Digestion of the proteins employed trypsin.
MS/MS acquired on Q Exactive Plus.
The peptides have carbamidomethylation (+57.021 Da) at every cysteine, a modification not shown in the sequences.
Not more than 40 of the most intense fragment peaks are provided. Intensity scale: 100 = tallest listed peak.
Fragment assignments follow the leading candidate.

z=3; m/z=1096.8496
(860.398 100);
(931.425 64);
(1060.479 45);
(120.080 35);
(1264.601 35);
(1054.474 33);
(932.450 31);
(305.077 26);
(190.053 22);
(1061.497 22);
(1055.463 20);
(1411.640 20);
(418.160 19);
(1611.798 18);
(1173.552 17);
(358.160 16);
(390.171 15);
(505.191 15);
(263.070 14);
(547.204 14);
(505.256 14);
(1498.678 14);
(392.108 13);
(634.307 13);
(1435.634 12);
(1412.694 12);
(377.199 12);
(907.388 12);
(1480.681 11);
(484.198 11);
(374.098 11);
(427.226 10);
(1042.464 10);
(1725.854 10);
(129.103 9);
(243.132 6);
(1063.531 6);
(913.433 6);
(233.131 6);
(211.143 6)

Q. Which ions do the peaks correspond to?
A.
| m/z | ion |
|---|---|
| 377.199 | y3 |
| 505.256 | y4 |
| 634.307 | y5 |
| 860.398 | y7 |
| 931.425 | y8 |
| 1060.479 | y9 |
| 1173.552 | y10 |
| 1435.634 | y12 |
| 190.053 | b1 |
| 305.077 | b2 |
| 418.160 | b3 |
| 547.204 | b4 |
| 907.388 | b7 |
| 1054.474 | b8 |
| 1264.601 | b10 |
| 1411.640 | b11 |
| 1498.678 | b12 |
| 1611.798 | b13 |
| 129.103 | y1-H2O |
| 913.433 | y8-H2O |
| 1042.464 | y9-H2O |
| 1480.681 | b12-H2O |
| 390.171 | a3 |
| 211.143 | int. PI |
| 243.132 | int. LE |
| 263.070 | int. DM[+15.9949] |
| 358.160 | int. DLE |
| 374.098 | int. EDM[+15.9949]-H2O |
| 392.108 | int. EDM[+15.9949] |
| 484.198 | int. PEEQ |
| 505.191 | int. LEDM[+15.9949] |
| 120.080 | F immonium |

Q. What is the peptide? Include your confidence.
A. {"[+42.0106]-M[+15.9949]DLEFGRFPIFSILEDM[+15.9949]LEAPEEQTEK": "99%"}